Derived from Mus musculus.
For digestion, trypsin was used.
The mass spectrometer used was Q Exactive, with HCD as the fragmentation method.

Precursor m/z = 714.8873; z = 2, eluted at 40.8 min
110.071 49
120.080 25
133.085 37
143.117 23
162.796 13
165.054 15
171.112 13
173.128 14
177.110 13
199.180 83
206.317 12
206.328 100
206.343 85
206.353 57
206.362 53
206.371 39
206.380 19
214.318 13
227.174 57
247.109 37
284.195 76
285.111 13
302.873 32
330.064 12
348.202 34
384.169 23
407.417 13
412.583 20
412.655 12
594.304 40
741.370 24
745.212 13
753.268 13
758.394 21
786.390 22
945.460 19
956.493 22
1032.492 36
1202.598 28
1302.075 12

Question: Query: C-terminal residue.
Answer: Methionine, i.e. M.

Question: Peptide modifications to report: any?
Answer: None to report.

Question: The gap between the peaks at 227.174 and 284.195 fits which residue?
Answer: The residue matching the gap of 57.021 is glycine (G), residue mass 57.021.

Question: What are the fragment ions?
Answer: y2 at 247.109, y3 at 384.169, y5 at 594.304, y6 at 741.370, y8 at 945.460, y9 at 1032.492, y11 at 1202.598, b2 at 227.174, b3 at 284.195, a2 at 199.180, LG-CO internal at 143.117, LG internal at 171.112, PLH internal at 348.202, imm. H at 110.071, imm. F at 120.080

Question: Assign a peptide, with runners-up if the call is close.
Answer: LLGLSGFFPLHPM
Certainty: 99%

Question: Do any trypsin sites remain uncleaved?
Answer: No missed sites.

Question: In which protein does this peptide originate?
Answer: Small ribosomal subunit protein bS16m (Mrps16, Q9CPX7), residues 90 to 102.

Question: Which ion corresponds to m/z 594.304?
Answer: It is y5 at m/z 594.304: the last 5 residues (PLHPM), charge 1+.